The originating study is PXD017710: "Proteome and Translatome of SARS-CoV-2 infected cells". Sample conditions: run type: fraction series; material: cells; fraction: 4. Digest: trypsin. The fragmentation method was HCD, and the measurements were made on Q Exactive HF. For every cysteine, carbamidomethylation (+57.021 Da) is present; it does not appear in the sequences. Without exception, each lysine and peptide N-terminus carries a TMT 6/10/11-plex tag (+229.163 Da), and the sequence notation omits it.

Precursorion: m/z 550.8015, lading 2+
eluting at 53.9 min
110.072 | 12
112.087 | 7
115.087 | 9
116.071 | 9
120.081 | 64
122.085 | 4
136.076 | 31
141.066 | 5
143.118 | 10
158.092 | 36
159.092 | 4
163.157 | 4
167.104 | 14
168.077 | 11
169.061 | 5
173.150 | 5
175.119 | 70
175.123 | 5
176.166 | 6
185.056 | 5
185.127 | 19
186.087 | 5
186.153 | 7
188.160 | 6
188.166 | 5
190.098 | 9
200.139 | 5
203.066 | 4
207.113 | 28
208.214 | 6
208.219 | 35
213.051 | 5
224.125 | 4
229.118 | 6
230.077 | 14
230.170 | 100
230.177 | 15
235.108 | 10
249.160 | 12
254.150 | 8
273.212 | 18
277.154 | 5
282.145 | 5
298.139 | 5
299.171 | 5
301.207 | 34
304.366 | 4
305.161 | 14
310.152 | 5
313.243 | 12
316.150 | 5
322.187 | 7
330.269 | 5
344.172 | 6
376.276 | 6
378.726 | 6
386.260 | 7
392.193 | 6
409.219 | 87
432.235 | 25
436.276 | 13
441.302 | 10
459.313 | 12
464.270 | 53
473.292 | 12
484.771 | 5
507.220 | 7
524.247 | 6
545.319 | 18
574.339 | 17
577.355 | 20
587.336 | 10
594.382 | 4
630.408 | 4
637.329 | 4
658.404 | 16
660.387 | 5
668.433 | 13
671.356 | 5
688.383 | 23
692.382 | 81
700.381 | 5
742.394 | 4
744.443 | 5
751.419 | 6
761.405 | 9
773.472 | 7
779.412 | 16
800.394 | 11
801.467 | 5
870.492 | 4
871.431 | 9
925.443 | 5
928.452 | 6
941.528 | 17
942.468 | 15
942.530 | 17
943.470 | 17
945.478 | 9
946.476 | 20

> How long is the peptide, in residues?
7 residues.

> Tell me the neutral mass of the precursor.
Evaluating 2 × (m/z − 1.00728) gives 1099.588 Da.

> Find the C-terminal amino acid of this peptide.
Residue: arginine (R).

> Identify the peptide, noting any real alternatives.
AYIDSFR (prob. 99%)

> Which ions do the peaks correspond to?
tag ion 230.170, y3 409.219, b4 692.382, y1 175.119, immonium F 120.081, b2 464.270, y1-NH3 158.092, b1 301.207, immonium Y 136.076, internal SF-CO 207.113, b3 577.355, a1 273.212, b5 779.412, y2-NH3 305.161, a2 436.276, internal YI-CO 249.160, y6 800.394, internal SF 235.108, b5-H2O 761.405, y2 322.187, immonium R-NH3 112.087, y4-NH3 507.220, internal ID 229.118, a5 751.419, y3-NH3 392.193, y4 524.247, internal IDS-H2O 298.139, internal YI 277.154, internal IDS 316.150, internal DS-H2O 185.056, y5 637.329, internal DS 203.066

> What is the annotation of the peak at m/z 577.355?
The identity of the m/z 577.355 peak is b3: the first 3 residues (AYI), charge 1+.